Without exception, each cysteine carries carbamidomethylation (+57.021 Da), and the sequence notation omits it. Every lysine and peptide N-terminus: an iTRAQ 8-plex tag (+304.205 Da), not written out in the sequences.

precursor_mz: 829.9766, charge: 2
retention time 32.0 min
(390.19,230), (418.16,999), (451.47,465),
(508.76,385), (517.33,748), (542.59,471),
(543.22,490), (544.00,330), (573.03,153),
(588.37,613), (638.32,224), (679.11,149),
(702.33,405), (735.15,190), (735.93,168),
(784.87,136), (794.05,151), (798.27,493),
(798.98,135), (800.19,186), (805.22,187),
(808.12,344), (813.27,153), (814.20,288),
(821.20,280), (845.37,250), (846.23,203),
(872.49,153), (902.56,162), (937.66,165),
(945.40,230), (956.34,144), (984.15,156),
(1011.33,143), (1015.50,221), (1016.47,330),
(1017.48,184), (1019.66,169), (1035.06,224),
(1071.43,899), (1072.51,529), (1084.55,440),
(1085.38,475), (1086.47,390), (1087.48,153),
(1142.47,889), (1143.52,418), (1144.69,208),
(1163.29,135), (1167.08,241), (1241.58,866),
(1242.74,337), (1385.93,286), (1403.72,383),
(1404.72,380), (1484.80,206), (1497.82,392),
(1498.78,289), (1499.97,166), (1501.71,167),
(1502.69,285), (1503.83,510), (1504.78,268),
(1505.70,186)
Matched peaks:
845.37 y7
1071.43 y9
1142.47 y10
1241.58 y11
418.16 b1
517.33 b2
588.37 b3
945.40 b6
1484.80 b11
390.19 a1
821.20 p-H2O²⁺
1072.51 y9+i
1143.52 y10+i
1242.74 y11+i
ID: LVAPEMPLTEVR
Certainty: 99%
Chemical formula: C67[13C]7H127N18[15N]O21S
Theoretical neutral mass: 1657.9380 Da
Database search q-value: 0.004
Source protein: Large ribosomal subunit protein uL24m (MRPL40, P36534)
Organism: Saccharomyces cerevisiae
Observed mass: 1657.939 Da
Stretches of unproven order: P4-E5, P7-V11

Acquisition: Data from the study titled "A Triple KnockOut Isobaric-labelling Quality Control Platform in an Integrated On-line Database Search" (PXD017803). Organism(s): Saccharomyces cerevisiae. Protease for the digest: trypsin. Method used for fragmentation: CID. Expect fragment mass errors of up to 0.5 m/z.